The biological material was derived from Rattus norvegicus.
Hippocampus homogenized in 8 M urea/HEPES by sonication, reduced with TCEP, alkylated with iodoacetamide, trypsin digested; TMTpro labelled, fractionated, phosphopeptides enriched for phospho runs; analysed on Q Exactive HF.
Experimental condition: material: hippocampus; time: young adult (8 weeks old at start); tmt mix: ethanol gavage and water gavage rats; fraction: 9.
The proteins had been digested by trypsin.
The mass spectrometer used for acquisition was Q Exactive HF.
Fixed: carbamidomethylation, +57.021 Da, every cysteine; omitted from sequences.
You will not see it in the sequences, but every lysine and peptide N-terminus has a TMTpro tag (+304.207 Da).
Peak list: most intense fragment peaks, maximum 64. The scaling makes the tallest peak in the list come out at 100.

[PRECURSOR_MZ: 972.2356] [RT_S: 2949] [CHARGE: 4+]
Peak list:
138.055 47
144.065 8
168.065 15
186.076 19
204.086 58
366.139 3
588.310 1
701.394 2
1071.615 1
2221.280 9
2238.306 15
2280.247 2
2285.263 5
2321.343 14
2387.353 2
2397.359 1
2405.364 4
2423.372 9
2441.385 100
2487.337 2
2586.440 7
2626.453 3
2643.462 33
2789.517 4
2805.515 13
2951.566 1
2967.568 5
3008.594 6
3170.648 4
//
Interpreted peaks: 2441.385 Y1, 204.086 HexNAc oxonium, 138.055 HexNAc fragment oxonium, 186.076 HexNAc-H2O oxonium, 168.065 HexNAc-2H2O oxonium, 2238.306 Y0, 144.065 HexNAc fragment oxonium, 366.139 HexHexNAc oxonium, 701.394 y_6, 1071.615 y_10, 588.310 y_5
Peptide call: GKANSTGTLVITNPTR carrying about 1648 Da of N-glycan of unsettled composition
Est. probability: 90%
Could also be: none
Measured neutral mass: 3884.913 Da